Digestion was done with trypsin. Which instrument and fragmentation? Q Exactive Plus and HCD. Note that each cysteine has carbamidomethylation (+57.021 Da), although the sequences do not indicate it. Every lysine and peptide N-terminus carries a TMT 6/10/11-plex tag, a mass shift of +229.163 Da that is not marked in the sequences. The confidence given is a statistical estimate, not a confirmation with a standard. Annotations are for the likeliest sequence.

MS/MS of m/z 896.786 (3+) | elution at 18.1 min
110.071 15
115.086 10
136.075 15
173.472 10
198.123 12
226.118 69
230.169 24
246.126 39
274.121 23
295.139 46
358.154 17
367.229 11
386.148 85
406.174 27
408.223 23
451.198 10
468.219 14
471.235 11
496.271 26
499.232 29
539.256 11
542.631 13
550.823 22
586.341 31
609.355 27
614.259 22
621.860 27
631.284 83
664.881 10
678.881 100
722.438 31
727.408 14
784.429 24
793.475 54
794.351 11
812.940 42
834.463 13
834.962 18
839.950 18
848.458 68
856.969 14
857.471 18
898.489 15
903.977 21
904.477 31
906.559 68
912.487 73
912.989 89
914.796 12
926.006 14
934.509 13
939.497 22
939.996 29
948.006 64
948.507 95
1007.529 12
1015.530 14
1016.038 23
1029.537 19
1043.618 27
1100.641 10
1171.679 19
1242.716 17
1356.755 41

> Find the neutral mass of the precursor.
Result 2687.336 Da; calc: (m/z − 1.00728) × 3.

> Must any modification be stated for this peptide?
No, none.

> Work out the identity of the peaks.
110.071 [immonium H], 136.075 [immonium Y], 198.123 [int PQ-28], 226.118 [int PQ], 230.169 [intact tag], 246.126 [int CI-28], 274.121 [int CI], 367.229 [b1], 386.148 [int PQC], 406.174 [y3], 468.219 [int PNGAQ], 496.271 [b2], 499.232 [int PQCI], 539.256 [int PNGAQA], 550.823 [b8(2+)], 586.341 [b9(2+)], 609.355 [b3], 614.259 [y5-17], 621.860 [b10(2+)], 631.284 [y5], 678.881 [b11(2+)], 722.438 [b4], 727.408 [b12(2+)], 784.429 [b13(2+)], 793.475 [b5], 794.351 [y6], 812.940 [b14(2+)], 839.950 [b15-17(2+)], 848.458 [b15(2+)], 903.977 [b16-17(2+)], 904.477 [b16-17(2+) 13C], 906.559 [b6], 912.487 [b16(2+)], 912.989 [b16(2+) 13C], 939.497 [b17-17(2+)], 939.996 [b17-17(2+) 13C], 948.006 [b17(2+)], 948.507 [b17(2+) 13C], 1029.537 [b18(2+)], 1043.618 [b7], 1100.641 [b8], 1171.679 [b9], 1242.716 [b10], 1356.755 [b11]

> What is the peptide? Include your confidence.
HEIIALHGAANPNGAQAYPQCIN [99%]

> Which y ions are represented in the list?
y3, y5 and y6.

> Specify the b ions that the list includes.
b1, b2, b3, b4, b5, b6, b7, b8, b9, b10, b11, b12, b13, b14, b15, b16, b17 and b18.

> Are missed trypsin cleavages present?
None present.

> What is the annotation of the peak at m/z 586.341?
At m/z 586.341 the ion is b9(2+), which denotes the first 9 residues (HEIIALHGA), charge 2+.